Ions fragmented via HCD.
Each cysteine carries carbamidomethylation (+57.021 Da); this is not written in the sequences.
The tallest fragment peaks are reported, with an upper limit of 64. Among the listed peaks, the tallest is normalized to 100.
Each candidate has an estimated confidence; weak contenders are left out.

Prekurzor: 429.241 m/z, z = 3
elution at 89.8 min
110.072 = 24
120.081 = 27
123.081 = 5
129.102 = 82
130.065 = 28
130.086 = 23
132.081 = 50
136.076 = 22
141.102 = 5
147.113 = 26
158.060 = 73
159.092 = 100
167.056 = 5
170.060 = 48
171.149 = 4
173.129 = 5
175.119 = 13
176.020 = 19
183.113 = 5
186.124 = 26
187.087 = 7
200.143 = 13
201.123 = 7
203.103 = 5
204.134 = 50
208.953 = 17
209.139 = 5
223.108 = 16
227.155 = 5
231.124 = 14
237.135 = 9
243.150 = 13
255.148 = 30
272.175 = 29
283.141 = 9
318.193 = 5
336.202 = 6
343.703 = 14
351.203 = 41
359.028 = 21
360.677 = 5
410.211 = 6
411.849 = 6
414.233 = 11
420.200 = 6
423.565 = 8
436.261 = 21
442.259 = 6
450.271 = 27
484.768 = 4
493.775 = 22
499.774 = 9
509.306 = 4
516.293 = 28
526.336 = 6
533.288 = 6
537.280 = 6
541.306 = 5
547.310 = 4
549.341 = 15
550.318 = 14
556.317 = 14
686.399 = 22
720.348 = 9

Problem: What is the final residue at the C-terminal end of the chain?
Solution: Lysine (K)

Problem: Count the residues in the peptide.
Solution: It contains 11 residues.

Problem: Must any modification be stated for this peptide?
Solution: No modifications to list.

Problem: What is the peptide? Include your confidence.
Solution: WLDGKHVVFGK
Probability correct: 99%

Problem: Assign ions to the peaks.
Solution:
* 110.072 = Imm-H
* 120.081 = Imm-F
* 129.102 = y1-H2O
* 130.086 = y1-NH3
* 147.113 = y1
* 159.092 = Imm-W
* 186.124 = y2-H2O
* 204.134 = y2
* 209.139 = internal-HV-CO
* 237.135 = internal-HV
* 272.175 = a2
* 336.202 = internal-HVV
* 343.703 = y6^2
* 351.203 = y3
* 360.677 = b6-NH3^2
* 410.211 = b7-NH3^2
* 414.233 = internal-LDGK
* 423.565 = parent-NH3^3
* 436.261 = y8^2
* 450.271 = y4
* 484.768 = y9-H2O^2
* 493.775 = y9^2
* 541.306 = y10-H2O^2
* 549.341 = y5
* 550.318 = y10^2
* 686.399 = y6
* 720.348 = b6-NH3

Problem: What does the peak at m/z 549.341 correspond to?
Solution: What appears at m/z 549.341 is y5, namely the last 5 residues (VVFGK), charge 1+.

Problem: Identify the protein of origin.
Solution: Peptidyl-prolyl cis-trans isomerase H (PPIH, O43447), residues 133 to 143 (shared; other genes: 3).

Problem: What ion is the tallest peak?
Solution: That peak, m/z 159.092, is Imm-W: the immonium ion of tryptophan.

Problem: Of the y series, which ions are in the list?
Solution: y1, y2, y3, y4, y5, y6, y8, y9 and y10.